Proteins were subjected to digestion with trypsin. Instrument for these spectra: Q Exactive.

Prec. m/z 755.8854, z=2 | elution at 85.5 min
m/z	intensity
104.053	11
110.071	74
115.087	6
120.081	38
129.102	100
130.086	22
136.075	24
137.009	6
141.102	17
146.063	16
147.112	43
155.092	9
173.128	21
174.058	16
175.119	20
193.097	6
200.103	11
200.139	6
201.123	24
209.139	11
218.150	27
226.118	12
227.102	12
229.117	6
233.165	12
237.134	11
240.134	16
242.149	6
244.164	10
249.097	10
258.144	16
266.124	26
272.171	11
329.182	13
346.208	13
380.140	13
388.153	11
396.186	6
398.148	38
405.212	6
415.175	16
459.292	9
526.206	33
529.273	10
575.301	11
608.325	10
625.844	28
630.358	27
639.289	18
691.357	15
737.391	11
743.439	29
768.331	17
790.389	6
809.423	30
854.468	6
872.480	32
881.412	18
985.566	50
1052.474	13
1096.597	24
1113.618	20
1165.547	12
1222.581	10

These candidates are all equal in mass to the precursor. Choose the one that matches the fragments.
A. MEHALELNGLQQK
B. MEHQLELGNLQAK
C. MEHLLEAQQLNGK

Candidate B. Series b and y, matched ions: 4 for A, 16 for B and 4 for C.

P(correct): 99%
What each peak is:
104.053,M immonium
110.071,H immonium
129.102,y1-H2O
130.086,y1-NH3
147.112,y1
200.103,internal QA
200.139,y2-H2O
201.123,y2-NH3
218.150,y2
242.149,internal QL
266.124,internal HQ
329.182,y3-NH3
346.208,y3
380.140,b3-H2O
398.148,b3
459.292,y4
526.206,b4
625.844,y11^2
630.358,y6
639.289,b5
743.439,y7
768.331,b6
854.468,y8-H2O
872.480,y8
881.412,b7
985.566,y9
1052.474,b9
1096.597,y10-NH3
1113.618,y10